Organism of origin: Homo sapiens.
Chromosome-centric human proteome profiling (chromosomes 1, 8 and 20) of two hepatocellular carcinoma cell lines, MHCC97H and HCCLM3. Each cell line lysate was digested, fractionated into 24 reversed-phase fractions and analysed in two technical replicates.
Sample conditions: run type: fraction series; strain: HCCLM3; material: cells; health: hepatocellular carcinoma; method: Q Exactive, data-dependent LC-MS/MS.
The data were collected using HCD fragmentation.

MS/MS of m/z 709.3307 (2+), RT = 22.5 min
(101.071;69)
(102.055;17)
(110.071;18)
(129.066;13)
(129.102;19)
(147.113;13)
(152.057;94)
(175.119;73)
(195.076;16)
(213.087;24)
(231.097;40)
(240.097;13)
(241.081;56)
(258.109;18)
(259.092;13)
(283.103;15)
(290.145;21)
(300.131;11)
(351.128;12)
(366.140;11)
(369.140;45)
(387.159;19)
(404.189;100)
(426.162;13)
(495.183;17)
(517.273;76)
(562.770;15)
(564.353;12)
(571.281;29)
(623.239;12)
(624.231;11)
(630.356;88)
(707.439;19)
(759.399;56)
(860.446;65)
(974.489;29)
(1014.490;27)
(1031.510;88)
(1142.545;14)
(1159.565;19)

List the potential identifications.
EEQGNTELINDR
How sure: 0.99

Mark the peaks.
175.119 y1 +R, 290.145 y2 +D, 404.189 y3 +N, 517.273 y4 +I, 630.356 y5 +L, 759.399 y6 +E, 860.446 y7 +T, 974.489 y8 +N, 1031.510 y9 +G, 1159.565 y10 +Q, 259.092 b2 +EE, 1142.545 y10-NH3, 571.281 y10-H2O^2+, 241.081 b2-H2O, 369.140 b3-H2O, 426.162 b4-H2O, 102.055 a1, 231.097 a2, 240.097 internal-EQ-H2O, 258.109 internal-EQ, 300.131 internal-QGN, 101.071 immonium Q

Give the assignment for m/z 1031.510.
m/z 1031.510 is y9: the last 9 residues (GNTELINDR), charge 1+.

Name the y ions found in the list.
y1, y2, y3, y4, y5, y6, y7, y8, y9 and y10.

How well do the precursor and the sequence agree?
Expected m/z 709.3313; deviation -0.9 ppm.